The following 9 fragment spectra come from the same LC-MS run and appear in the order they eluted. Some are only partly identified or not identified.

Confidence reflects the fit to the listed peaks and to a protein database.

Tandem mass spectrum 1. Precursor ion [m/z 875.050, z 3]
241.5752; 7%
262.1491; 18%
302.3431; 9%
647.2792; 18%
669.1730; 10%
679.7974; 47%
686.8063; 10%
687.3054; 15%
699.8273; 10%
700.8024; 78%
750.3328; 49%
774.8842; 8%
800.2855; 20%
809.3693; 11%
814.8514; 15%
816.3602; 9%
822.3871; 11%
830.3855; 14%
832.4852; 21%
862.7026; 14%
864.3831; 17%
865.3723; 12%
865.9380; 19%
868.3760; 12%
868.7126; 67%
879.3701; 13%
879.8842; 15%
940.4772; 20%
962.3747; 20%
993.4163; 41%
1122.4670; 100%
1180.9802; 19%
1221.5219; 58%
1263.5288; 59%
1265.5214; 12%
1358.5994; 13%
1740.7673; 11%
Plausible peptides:
1) NSC[Carbamidomethyl]SNQRDSTIHVEENGQSSESR via the M+2 peak 90%
Monoisotopic mass: 2620.1168 Da | Backbone bonds with an ion: 8 of 22 | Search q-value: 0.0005
Peaks accounted for:
262.1491 y2
750.3328 y7
864.3831 y8
993.4163 y9
1122.4670 y10
1221.5219 y11
1358.5994 y12
679.7974 y12²⁺
830.3855 y15²⁺
962.3747 b8
1263.5288 b11
700.8024 b12²⁺
814.8514 b14²⁺
879.3701 b15²⁺
868.3760 p-H2O³⁺
868.7126 p-NH3³⁺

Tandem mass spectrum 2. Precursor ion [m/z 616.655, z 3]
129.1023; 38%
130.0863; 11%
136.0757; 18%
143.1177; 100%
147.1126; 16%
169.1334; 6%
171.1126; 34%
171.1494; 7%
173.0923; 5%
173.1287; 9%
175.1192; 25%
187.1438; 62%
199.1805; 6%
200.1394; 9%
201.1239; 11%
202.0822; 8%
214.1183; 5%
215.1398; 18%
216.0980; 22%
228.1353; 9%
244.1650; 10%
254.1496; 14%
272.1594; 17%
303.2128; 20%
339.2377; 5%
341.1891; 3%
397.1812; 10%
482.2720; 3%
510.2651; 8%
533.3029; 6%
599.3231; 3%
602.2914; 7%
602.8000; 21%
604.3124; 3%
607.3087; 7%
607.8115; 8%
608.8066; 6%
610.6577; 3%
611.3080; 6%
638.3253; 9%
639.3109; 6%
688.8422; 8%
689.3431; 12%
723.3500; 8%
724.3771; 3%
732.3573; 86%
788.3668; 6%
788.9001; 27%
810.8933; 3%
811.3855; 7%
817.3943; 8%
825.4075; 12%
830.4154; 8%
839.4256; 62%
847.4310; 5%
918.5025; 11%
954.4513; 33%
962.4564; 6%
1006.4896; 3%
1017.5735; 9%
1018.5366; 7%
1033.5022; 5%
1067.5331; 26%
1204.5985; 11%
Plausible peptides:
1) GITISTAHVE[Methyl]YETEKR 30%
Peaks accounted for:
175.1192 y1
303.2128 y2
533.3029 y4
825.4075 y6
1067.5331 y8
1204.5985 y9
602.8000 y9²⁺
688.8422 y11²⁺
732.3573 y12²⁺
788.9001 y13²⁺
839.4256 y14²⁺
171.1126 b2
272.1594 b3
723.3500 y12-H2O²⁺
830.4154 y14-H2O²⁺
254.1496 b3-H2O
143.1177 a2
244.1650 a3
173.0923 internal-TA
173.1287 internal-IS-CO
187.1438 internal-IT-CO
201.1239 internal-IS
215.1398 internal-IT
397.1812 internal-STAH
136.0757 imm. Y
689.3431 y11²⁺+i

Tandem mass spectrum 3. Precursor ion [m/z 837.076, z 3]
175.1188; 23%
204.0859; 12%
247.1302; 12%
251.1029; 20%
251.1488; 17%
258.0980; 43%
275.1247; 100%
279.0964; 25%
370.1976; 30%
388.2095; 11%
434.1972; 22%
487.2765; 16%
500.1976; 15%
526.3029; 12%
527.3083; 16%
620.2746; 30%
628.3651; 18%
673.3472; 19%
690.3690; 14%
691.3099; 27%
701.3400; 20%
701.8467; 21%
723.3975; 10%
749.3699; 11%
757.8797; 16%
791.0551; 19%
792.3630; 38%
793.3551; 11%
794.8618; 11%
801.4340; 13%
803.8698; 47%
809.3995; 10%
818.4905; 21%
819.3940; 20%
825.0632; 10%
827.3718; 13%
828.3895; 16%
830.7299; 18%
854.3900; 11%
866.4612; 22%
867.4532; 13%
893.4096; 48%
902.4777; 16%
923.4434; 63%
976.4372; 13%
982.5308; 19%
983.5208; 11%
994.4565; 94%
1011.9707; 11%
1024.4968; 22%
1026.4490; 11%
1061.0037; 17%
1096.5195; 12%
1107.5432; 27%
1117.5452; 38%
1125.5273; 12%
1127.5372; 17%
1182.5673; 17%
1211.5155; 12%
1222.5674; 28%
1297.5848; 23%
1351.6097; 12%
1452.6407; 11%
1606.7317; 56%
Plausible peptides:
1) HHLVADKTPGTEDITTTAWSGDR via the M+1 peak 99%
Monoisotopic mass: 2507.2041 Da | Backbone bonds with an ion: 18 of 22 | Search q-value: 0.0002
Peaks accounted for:
175.1188 y1
434.1972 y4
620.2746 y5
691.3099 y6
792.3630 y7
893.4096 y8
994.4565 y9
1107.5432 y10
1222.5674 y11
1351.6097 y12
1452.6407 y13
1606.7317 y15
803.8698 y15²⁺
854.3900 y16²⁺
1061.0037 y20²⁺
1117.5452 y21²⁺
791.0551 y22³⁺
275.1247 b2
388.2095 b3
487.2765 b4
673.3472 b6
801.4340 b7
902.4777 b8
701.3400 b13²⁺
757.8797 b14²⁺
976.4372 y9-H2O
794.8618 y15-H2O²⁺
370.1976 b3-H2O
749.3699 b14-NH3²⁺
247.1302 a2
830.7299 p-H2O³⁺
251.1488 internal-HL
500.1976 internal-PGTED
701.8467 b13²⁺+i

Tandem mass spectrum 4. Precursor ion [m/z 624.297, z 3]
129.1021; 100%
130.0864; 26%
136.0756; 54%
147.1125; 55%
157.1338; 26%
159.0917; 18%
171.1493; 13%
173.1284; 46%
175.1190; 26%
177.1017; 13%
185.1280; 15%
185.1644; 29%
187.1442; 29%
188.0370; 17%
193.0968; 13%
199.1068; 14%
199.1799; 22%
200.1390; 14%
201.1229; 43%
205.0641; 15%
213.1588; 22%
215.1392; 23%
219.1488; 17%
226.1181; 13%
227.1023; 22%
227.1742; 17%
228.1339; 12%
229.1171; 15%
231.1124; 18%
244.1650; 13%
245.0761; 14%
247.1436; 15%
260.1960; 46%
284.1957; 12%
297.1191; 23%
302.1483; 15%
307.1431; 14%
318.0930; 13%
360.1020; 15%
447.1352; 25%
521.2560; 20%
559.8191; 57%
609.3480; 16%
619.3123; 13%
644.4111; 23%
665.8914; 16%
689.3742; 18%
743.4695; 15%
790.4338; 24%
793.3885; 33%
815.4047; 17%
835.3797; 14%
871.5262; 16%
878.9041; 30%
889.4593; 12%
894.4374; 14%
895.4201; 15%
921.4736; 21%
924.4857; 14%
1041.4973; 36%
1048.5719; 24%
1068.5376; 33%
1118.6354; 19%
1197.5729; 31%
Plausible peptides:
1) ISDDEIEFMTGEKDIK via the M+1 peak 99%
Monoisotopic mass: 1868.8714 Da | Backbone bonds with an ion: 9 of 15 | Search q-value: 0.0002
Peaks accounted for:
147.1125 y1
260.1960 y2
689.3742 y6
790.4338 y7
921.4736 y8
1068.5376 y9
1197.5729 y10
835.3797 y14²⁺
878.9041 y15²⁺
201.1229 b2
129.1021 y1-H2O
130.0864 y1-NH3
173.1284 a2
318.0930 internal-SDD
360.1020 internal-DDE
447.1352 internal-SDDE

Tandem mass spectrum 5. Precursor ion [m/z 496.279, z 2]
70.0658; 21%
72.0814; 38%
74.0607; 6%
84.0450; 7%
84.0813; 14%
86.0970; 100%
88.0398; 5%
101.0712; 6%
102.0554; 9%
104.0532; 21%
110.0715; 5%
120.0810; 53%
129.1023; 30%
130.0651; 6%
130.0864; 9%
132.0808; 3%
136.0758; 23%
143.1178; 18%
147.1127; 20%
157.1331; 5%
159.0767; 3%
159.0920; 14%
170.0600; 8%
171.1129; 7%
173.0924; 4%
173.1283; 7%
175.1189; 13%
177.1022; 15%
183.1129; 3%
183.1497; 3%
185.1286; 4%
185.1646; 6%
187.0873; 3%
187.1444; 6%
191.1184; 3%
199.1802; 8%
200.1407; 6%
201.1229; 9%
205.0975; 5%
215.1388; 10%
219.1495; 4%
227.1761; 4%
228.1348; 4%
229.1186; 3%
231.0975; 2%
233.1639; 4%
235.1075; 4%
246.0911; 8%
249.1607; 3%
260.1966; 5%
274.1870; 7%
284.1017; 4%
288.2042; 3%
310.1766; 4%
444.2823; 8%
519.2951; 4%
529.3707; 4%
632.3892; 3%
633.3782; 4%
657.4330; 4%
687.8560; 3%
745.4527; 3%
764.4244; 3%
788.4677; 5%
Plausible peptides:
1) MNILVC[Carbamidomethyl]IK via the M+1 peak 70%
Peaks accounted for:
147.1127 y1
260.1966 y2
519.2951 y4
246.0911 b2
129.1023 y1-H2O
130.0864 y1-NH3
72.0814 imm. V
84.0813 imm. K-NH3
86.0970 imm. L/I
104.0532 imm. M

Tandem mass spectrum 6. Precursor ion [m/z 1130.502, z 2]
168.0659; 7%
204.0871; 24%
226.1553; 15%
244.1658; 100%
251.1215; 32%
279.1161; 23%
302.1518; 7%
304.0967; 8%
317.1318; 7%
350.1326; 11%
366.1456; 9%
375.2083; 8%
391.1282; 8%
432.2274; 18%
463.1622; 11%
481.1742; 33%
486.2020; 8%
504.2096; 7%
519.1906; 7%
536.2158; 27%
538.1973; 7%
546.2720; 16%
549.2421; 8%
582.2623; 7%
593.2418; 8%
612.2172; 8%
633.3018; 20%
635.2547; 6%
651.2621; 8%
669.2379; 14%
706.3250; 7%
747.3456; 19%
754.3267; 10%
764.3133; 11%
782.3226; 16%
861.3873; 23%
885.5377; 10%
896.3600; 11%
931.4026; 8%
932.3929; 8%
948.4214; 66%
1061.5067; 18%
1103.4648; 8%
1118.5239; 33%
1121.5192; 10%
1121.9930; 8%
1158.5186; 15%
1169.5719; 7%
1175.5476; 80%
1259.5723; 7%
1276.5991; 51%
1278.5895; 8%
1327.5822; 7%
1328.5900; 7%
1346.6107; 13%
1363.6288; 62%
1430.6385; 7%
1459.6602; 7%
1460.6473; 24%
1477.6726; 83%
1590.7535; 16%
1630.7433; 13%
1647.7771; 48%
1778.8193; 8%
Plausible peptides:
1) MISDMGMKSTGGLSNNSNGMPK via the M+3 peak 90%
Monoisotopic mass: 2256.0007 Da | Backbone bonds with an ion: 14 of 21 | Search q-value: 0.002
Peaks accounted for:
244.1658 y2
375.2083 y3
432.2274 y4
546.2720 y5
633.3018 y6
747.3456 y7
861.3873 y8
948.4214 y9
1061.5067 y10
1118.5239 y11
1175.5476 y12
1276.5991 y13
1363.6288 y14
635.2547 b6
226.1553 y2-H2O
931.4026 y9-NH3
1158.5186 y12-NH3
1259.5723 y13-NH3
1346.6107 y14-NH3
304.0967 internal-DMG
391.1282 internal-SDMG

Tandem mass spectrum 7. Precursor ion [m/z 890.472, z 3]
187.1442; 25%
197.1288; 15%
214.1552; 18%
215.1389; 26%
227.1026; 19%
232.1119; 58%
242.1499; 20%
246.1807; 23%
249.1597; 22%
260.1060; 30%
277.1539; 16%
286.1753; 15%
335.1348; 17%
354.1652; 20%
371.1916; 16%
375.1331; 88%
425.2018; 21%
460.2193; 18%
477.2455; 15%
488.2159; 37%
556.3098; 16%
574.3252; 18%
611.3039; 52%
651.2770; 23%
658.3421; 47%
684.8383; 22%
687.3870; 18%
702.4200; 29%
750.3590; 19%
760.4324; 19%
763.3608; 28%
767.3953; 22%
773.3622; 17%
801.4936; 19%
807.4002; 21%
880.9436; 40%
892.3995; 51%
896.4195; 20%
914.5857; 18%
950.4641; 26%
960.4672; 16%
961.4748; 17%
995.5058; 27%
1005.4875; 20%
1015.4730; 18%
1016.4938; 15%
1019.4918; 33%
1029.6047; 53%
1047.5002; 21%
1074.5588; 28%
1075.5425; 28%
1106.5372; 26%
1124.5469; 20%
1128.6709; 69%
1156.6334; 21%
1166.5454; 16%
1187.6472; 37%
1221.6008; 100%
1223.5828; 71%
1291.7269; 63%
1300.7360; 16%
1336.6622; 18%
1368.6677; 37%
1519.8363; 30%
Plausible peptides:
1) GNYALGIKEQLIFPEVEYDKVDK via the M+1 peak 90%
Monoisotopic mass: 2667.3796 Da | Backbone bonds with an ion: 8 of 22 | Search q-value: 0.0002
Peaks accounted for:
767.3953 y6
995.5058 y8
1124.5469 y9
1221.6008 y10
611.3039 y10²⁺
1368.6677 y11
684.8383 y11²⁺
335.1348 b3
1074.5588 b10
1187.6472 b11
1300.7360 b12
1106.5372 y9-H2O
242.1499 internal-ALG
371.1916 internal-EQL

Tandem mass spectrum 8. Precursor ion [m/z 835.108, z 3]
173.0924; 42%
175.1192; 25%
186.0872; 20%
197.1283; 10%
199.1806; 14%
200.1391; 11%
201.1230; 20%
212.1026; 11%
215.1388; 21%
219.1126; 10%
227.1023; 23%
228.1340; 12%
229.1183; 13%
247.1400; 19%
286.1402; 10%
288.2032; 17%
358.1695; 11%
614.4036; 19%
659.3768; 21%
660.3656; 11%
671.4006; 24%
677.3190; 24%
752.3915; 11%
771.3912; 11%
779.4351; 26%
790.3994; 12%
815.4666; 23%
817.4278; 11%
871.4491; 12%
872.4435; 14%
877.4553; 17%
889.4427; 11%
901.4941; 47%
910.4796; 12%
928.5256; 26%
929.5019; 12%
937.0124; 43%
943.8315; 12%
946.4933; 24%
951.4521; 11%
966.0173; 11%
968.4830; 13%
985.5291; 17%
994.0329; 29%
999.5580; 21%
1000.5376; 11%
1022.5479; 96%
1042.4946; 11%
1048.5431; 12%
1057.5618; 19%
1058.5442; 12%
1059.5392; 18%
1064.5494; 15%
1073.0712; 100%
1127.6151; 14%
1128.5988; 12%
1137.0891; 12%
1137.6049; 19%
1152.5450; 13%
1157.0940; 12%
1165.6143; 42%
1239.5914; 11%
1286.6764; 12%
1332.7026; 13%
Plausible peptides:
1) TAGQTGNAMLTDLETRLDNLVLR via the M+1 peak 99%
Monoisotopic mass: 2501.2908 Da | Backbone bonds with an ion: 12 of 22 | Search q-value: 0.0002
Peaks accounted for:
175.1192 y1
288.2032 y2
614.4036 y5
671.4006 y11²⁺
779.4351 y13²⁺
901.4941 y15²⁺
937.0124 y16²⁺
994.0329 y17²⁺
1022.5479 y18²⁺
1073.0712 y19²⁺
1137.0891 y20²⁺
1165.6143 y21²⁺
173.0924 b2
358.1695 b4
985.5291 y17-NH3²⁺
1064.5494 y19-NH3²⁺
1128.5988 y20-NH3²⁺
1157.0940 y21-NH3²⁺
212.1026 b3-H2O
186.0872 internal-GQ
197.1283 internal-LT-H2O
200.1391 internal-NL-CO
201.1230 internal-DL-CO
215.1388 internal-LT
228.1340 internal-NL
229.1183 internal-DL

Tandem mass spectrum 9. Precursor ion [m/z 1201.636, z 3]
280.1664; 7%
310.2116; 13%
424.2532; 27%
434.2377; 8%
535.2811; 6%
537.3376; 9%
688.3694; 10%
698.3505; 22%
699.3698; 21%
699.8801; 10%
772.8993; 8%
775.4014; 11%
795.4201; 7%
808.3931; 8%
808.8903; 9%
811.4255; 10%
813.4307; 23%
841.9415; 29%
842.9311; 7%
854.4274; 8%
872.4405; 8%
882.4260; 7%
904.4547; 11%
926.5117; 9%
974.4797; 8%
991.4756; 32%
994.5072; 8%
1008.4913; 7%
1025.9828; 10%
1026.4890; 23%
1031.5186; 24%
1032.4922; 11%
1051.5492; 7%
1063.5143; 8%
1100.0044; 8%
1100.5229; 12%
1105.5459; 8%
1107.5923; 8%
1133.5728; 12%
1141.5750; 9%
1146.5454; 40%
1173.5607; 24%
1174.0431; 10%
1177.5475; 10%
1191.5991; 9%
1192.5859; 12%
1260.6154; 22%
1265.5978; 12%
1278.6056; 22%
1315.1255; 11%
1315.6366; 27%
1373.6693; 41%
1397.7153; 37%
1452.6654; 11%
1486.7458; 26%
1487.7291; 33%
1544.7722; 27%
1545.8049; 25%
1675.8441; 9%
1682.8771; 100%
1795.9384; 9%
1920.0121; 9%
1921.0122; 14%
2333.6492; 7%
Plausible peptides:
1) EIQVTELLDKLDFYVLPVLNIDGYIYTWTK via the M+1 peak 50%
Peaks accounted for:
434.2377 y3
535.2811 y4
698.3505 y5
811.4255 y6
974.4797 y7
1031.5186 y8
1146.5454 y9
1373.6693 y11
1486.7458 y12
1682.8771 y14
841.9415 y14²⁺
1795.9384 y15
813.4307 b7
926.5117 b8
1397.7153 b12
699.3698 b12²⁺
772.8993 b13²⁺
854.4274 b14²⁺
1920.0121 b16
795.4201 b7-H2O
310.2116 internal-VLP
424.2532 internal-PVLN
537.3376 internal-PVLNI
1921.0122 b16+i

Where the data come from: The proteins were cleaved with trypsin.